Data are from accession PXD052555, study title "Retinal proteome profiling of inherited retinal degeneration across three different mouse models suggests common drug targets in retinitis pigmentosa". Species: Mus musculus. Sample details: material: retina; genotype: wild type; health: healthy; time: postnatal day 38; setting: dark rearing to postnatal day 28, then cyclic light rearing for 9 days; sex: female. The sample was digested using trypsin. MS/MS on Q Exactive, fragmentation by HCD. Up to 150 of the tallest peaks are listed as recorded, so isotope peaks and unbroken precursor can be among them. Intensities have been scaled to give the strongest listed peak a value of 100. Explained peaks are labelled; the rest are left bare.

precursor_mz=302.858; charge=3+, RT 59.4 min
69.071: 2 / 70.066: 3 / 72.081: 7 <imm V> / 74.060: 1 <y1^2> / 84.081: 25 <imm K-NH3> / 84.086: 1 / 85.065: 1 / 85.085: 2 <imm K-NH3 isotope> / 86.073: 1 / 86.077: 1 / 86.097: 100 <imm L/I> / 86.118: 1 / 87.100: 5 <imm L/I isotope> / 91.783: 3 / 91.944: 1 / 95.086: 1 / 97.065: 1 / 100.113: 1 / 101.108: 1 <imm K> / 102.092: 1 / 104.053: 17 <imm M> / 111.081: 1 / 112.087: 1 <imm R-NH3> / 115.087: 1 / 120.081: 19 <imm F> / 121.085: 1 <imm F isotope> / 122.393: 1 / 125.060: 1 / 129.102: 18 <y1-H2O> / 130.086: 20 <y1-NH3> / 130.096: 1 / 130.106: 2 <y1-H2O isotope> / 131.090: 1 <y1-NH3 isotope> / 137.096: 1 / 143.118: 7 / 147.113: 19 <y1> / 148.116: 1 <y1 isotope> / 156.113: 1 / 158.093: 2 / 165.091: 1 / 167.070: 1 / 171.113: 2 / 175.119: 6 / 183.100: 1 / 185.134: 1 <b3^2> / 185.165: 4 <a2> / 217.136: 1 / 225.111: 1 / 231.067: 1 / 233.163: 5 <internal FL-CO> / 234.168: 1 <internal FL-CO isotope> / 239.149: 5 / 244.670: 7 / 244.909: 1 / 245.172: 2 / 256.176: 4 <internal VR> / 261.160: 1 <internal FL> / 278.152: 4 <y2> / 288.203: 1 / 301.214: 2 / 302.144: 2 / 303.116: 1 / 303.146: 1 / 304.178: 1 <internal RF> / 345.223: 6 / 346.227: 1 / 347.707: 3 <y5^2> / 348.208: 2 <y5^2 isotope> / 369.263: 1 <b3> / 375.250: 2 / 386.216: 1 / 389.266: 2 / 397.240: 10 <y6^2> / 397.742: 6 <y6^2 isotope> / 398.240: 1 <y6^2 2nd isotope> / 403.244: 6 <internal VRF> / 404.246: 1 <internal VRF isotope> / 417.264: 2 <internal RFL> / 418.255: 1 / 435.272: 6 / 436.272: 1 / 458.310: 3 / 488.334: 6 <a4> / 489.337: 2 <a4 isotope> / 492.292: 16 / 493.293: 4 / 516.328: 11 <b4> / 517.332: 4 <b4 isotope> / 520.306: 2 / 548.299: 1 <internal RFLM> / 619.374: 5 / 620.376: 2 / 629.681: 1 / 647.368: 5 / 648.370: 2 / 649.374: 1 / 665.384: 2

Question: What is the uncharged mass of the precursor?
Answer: Take the m/z, subtract 1.00728, multiply what remains by 3, and you get 905.552 Da.

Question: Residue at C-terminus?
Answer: Lysine (K)

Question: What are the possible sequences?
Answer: LVRFLMK
Conf.: high, 99%
Also possible: nothing close

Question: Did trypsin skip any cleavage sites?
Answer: Missed after R3; count 1.

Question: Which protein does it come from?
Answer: Small nuclear ribonucleoprotein Sm D1 (Snrpd1, P62315), residues 3 to 9.

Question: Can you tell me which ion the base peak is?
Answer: m/z: 86.097 | Ion: imm L/I | Description: the immonium ion of leucine or isoleucine